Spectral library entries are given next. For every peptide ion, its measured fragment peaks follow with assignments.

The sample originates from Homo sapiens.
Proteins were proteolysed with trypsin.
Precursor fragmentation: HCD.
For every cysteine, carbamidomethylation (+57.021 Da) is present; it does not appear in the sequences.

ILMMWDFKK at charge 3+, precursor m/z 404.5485
<peaks>
{117.080, 5.9}
{120.081, 9.8} <immonium F>
{124.112, 7.1}
{129.102, 73.1} <y1-H2O>
{142.068, 9.3}
{159.092, 18.0} <immonium W>
{169.134, 95.7}
{187.090, 56.2}
{190.071, 8.9}
{199.180, 58.4} <a2>
{210.063, 8.4}
{217.137, 67.1} <internal LM-CO>
{227.175, 23.4} <b2>
{235.093, 24.0}
{245.133, 9.5} <internal LM>
{275.209, 13.3} <y2>
{276.169, 15.8} <internal FK>
{276.300, 8.8}
{285.817, 9.9}
{285.856, 9.0}
{291.883, 9.7}
{302.112, 13.5} <internal WD>
{389.452, 9.5}
{422.277, 24.6} <y3>
{433.155, 20.9} <internal MWD>
{449.188, 13.9}
{537.301, 58.9} <y4>
{571.991, 10.8}
{582.970, 10.7}
{723.382, 74.4} <y5>
{854.421, 100.0} <y6>
{929.365, 12.6}
{993.112, 13.0}
</peaks>
Conf.: 0.99